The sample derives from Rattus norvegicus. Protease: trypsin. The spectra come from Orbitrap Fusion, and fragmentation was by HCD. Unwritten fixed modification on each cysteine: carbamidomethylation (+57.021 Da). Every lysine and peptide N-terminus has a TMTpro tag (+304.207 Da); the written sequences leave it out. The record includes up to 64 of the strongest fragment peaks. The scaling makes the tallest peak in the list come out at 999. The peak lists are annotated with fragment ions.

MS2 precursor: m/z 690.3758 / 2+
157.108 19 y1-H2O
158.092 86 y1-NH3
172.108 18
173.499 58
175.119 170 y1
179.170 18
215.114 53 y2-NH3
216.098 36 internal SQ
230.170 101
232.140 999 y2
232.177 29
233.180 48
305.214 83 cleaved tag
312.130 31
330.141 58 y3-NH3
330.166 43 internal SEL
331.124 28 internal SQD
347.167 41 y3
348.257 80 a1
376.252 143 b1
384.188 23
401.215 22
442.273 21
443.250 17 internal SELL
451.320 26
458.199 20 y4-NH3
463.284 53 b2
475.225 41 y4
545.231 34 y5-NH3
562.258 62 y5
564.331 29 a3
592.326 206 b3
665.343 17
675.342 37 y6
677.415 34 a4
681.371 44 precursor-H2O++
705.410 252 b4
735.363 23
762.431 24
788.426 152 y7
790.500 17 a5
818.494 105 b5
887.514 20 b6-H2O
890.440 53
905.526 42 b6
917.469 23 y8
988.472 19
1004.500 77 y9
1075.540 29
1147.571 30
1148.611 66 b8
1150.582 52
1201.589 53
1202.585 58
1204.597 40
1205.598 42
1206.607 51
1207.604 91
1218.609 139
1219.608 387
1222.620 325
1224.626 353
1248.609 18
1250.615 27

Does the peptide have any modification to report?
No, none to report.

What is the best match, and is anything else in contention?
  ASELLSQDGR: 99%

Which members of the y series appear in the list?
y1, y2, y3, y4, y5, y6, y7, y8 and y9.

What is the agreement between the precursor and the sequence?
Taking 690.3761 as the calculated m/z, the error equals -0.5 ppm.

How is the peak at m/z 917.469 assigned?
The ion y8 accounts for m/z 917.469: the last 8 residues (ELLSQDGR), charge 1+.

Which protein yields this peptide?
Serine/threonine-protein phosphatase 2A 56 kDa regulatory subunit (Ppp2r5c, A0A8I6A0C3), residues 515 to 524 (not unique: other genes encoding it, 1).